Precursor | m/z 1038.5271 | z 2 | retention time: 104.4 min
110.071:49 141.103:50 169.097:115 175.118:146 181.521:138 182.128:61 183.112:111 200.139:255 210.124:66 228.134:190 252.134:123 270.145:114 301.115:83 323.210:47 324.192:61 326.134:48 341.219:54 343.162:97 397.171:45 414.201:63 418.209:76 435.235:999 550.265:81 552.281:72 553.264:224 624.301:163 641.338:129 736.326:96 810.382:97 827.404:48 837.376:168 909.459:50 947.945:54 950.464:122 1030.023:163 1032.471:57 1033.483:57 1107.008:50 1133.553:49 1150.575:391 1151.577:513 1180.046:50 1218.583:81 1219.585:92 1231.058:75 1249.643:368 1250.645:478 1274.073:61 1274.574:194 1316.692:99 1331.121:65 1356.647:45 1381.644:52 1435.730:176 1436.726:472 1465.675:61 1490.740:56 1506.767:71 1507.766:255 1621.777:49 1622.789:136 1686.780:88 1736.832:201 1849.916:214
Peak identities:
175.118  y1 +R
435.235  y3 +PY
550.265  y4 +D
736.326  y6 +GE
837.376  y7 +T
950.464  y8 +L
1150.575  y10 +LS
1249.643  y11 +V
1435.730  y12 +W
1506.767  y13 +A
1621.777  y14 +D
228.134  b2 +QV
341.219  b3 +L
827.404  b7
418.209  y3-NH3
1133.553  y10-NH3
210.124  b2-H2O
323.210  b3-H2O
324.192  b3-NH3
552.281  b5-H2O
553.264  b5-NH3
624.301  b6-NH3
810.382  b7-NH3
909.459  b8-NH3
200.139  a2
1030.023  precursor-NH3²⁺
301.115  int(NDA)
343.162  int(LND)
414.201  int(LNDA)
1151.577  y10 M+1
1250.645  y11 M+1
Putative peptide: QVLNDAWVLSLTGEDPYR
Match probability: 0.99
Modified residues: none
Elemental formula: C93H142N24O30
Monoisotopic mass: 2075.0324 Da
Mass error: +3.5 ppm
Explained intensity: 61%
Species: Toxoplasma gondii
Neutral mass: 2075.040 Da

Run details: The origin of the sample is Toxoplasma gondii ME49. Recorded for this sample: strain: ME49; extract: in-gel tryptic digest. Digested with trypsin. Spectra were acquired on Orbitrap Eclipse.